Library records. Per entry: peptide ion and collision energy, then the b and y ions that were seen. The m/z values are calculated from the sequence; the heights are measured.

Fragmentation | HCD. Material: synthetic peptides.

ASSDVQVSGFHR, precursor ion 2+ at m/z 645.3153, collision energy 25
159.076;10 = b2 / 175.119;14 = y1 / 312.178;15 = y2 / 361.135;33 = b4 / 415.717;5 = y7^2 /
459.246;4 = y3 / 460.204;29 = b5 / 465.251;17 = y8^2 / 516.268;28 = y4 / 522.765;11 = y9^2 /
566.281;41 = y10^2 / 588.262;19 = b6 / 603.300;100 = y5 / 609.797;22 = y11^2 / 687.331;17 = b7 /
702.368;65 = y6 / 774.363;4 = b8 / 830.427;97 = y7 / 929.495;19 = y8 / 1044.522;10 = y9 /
1115.512;9 = b11 / 1131.554;8 = y10

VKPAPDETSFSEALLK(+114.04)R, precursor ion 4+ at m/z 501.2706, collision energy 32
175.119;22 = y1 / 228.171;18 = b2 / 247.160;2 = b5^2 / 265.674;4 = y3^2 / 304.674;5 = b6^2 /
322.216;6 = y4^2 / 325.223;2 = b3 / 357.735;4 = y5^2 / 369.195;3 = b7^2 / 396.261;5 = b4 /
417.257;48 = y2 / 419.719;1 = b8^2 / 422.256;1 = y6^2 / 465.772;6 = y7^2 / 530.341;100 = y3 /
539.306;5 = y8^2 / 580.285;1 = b11^2 / 582.822;4 = y9^2 / 608.340;11 = b6 / 633.346;3 = y10^2 /
643.425;67 = y4 / 714.462;64 = y5 / 737.383;11 = b7 / 838.430;3 = b8 / 839.426;2 = y14^2 /
843.505;27 = y6 / 925.463;5 = b9 / 930.537;44 = y7 / 1072.531;2 = b10 / 1077.605;6 = y8 /
1159.563;1 = b11 / 1164.637;3 = y9 / 1359.643;1 = b13

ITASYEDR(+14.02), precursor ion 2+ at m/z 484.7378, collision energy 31
189.135;14 = y1 / 215.139;20 = b2 / 298.637;1 = y4^2 / 304.162;9 = y2 / 342.153;2 = y5^2 /
433.204;8 = y3 / 596.267;17 = y4 / 683.299;41 = y5 / 754.337;100 = y6 / 855.384;53 = y7

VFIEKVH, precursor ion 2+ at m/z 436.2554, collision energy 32
156.077;91 = y1 / 247.144;47 = b2 / 255.145;53 = y2 / 313.187;11 = y5^2 / 360.228;2 = b3 /
383.240;35 = y3 / 386.721;29 = y6^2 / 512.283;76 = y4 / 617.366;29 = b5 / 625.367;100 = y5 /
716.434;3 = b6 / 772.435;34 = y6

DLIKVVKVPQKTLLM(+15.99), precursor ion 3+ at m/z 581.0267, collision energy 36
166.053;100 = y1 / 229.118;53 = b2 / 279.137;27 = y2 / 342.202;15 = b3 / 423.741;89 = y7^2 /
448.302;25 = b8^2 / 470.297;8 = b4 / 473.276;5 = y8^2 / 493.269;3 = y4 / 537.323;2 = y9^2 /
569.366;35 = b5 / 586.857;2 = y10^2 / 621.364;11 = y5 / 636.391;8 = y11^2 / 668.434;33 = b6 /
675.429;3 = b12^2 / 700.439;18 = y12^2 / 731.971;7 = b13^2 / 749.423;10 = y6 / 756.981;7 = y13^2 /
788.513;5 = b14^2 / 796.529;9 = b7 / 846.475;58 = y7 / 895.598;14 = b8 / 945.544;6 = y8 /
1073.639;2 = y9

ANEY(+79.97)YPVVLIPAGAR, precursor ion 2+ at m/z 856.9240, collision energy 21
175.119;2 = y1 / 186.087;2 = b2 / 303.178;2 = y3 / 315.130;4 = b3 / 471.267;100 = y5 /
496.816;1 = y10^2 / 558.160;16 = b4 / 578.348;2 = y11^2 / 584.352;25 = y6 / 697.436;26 = y7 /
699.863;3 = y12^2 / 721.223;38 = b5 / 764.384;8 = y13^2 / 796.504;19 = y8 / 818.276;2 = b6 /
821.405;1 = y14^2 / 895.572;3 = y9 / 917.344;12 = b7 / 992.625;64 = y10 / 1016.412;17 = b8 /
1129.497;22 = b9 / 1155.688;14 = y11 / 1242.581;48 = b10 / 1398.718;4 = y12

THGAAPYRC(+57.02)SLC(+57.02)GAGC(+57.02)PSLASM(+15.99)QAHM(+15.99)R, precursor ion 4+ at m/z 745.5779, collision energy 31
175.119;7 = y1 / 230.110;1 = y3^2 / 239.114;100 = b2 / 296.135;14 = b3 / 322.154;11 = y2 /
367.172;12 = b4 / 403.176;3 = y6^2 / 438.210;19 = b5 / 446.692;10 = y7^2 / 459.213;14 = y3 /
482.210;11 = y8^2 / 501.559;3 = b14^3 / 520.566;3 = b15^3 / 530.250;10 = y4 / 538.752;4 = y9^2 /
551.248;3 = b10^2 / 582.268;2 = y10^2 / 607.790;5 = b11^2 / 630.795;19 = y11^2 / 635.271;2 = b18^3 /
658.309;13 = y5 / 687.806;8 = b12^2 / 698.326;1 = b7 / 710.810;3 = y12^2 / 716.316;17 = b13^2 /
739.321;5 = y13^2 / 751.835;15 = b14^2 / 774.839;1 = y14^2 / 780.346;20 = b15^2 / 803.350;4 = y15^2 /
805.344;6 = y6 / 848.034;9 = y22^3 / 860.361;29 = b16^2 / 871.713;5 = y23^3 / 892.376;23 = y7 /
895.392;4 = y24^3 / 914.399;21 = y25^3 / 952.403;10 = b18^2 / 963.414;20 = y8 / 1008.945;3 = b19^2 /
1044.464;3 = b20^2 / 1076.498;5 = y9 / 1163.530;3 = y10 / 1214.573;2 = b11 / 1260.582;11 = y11

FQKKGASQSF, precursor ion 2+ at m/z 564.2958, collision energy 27
166.086;23 = y1 / 253.118;58 = y2 / 276.134;66 = b2 / 374.211;3 = b7^2 / 381.177;6 = y3 /
404.229;3 = b3 / 426.732;9 = y8^2 / 438.240;29 = b8^2 / 468.209;5 = y4 / 481.756;77 = b9^2 /
490.762;46 = y9^2 / 532.324;6 = b4 / 589.346;4 = b5 / 596.267;7 = y6 / 660.383;16 = b6 /
724.362;29 = y7 / 747.415;15 = b7 / 852.457;100 = y8 / 875.473;39 = b8 / 962.505;11 = b9 /
980.516;9 = y9

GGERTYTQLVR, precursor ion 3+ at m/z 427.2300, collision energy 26
115.050;7 = b2 / 175.119;26 = y1 / 194.139;3 = y3^2 / 258.169;3 = y4^2 / 274.187;40 = y2 /
308.692;4 = y5^2 / 332.656;6 = b6^2 / 383.180;12 = b7^2 / 387.271;100 = y3 / 400.194;9 = b4 /
447.209;3 = b8^2 / 501.242;18 = b5 / 515.330;65 = y4 / 518.799;10 = y8^2 / 583.320;19 = y9^2 /
611.831;4 = y10^2 / 616.378;31 = y5 / 664.305;43 = b6 / 765.353;15 = b7 / 893.411;10 = b8

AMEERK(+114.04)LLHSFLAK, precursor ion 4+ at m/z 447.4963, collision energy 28
147.113;14 = y1 / 203.085;8 = b2 / 218.150;5 = y2 / 331.234;3 = y3 / 351.700;8 = y6^2 /
408.242;2 = y7^2 / 442.938;2 = y10^3 / 478.302;2 = y4 / 485.953;11 = y11^3 / 528.967;100 = y12^3 /
565.334;12 = y5 / 572.647;78 = y13^3 / 702.393;11 = y6 / 728.425;3 = y11^2 / 785.414;13 = b12^2 /
815.477;3 = y7

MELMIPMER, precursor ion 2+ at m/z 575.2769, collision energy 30
175.119;7 = y1 / 261.090;66 = b2 / 266.631;1 = y4^2 / 323.173;2 = y5^2 / 374.174;46 = b3 /
505.215;11 = b4 / 532.255;100 = y4 / 618.299;1 = b5 / 645.339;39 = y5 / 776.379;55 = y6 /
889.463;64 = y7 / 1018.506;13 = y8

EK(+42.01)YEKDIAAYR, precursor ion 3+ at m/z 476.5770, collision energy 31
175.119;20 = y1 / 300.155;8 = b2 / 338.182;18 = y2 / 409.219;59 = y3 / 418.195;1 = b6^2 /
418.735;13 = y7^2 / 463.219;5 = b3 / 480.257;100 = y4 / 483.256;2 = y8^2 / 564.788;12 = y9^2 /
593.341;22 = y5 / 649.841;2 = y10^2 / 708.367;26 = y6 / 835.383;10 = b6 / 836.462;10 = y7 /
965.505;1 = y8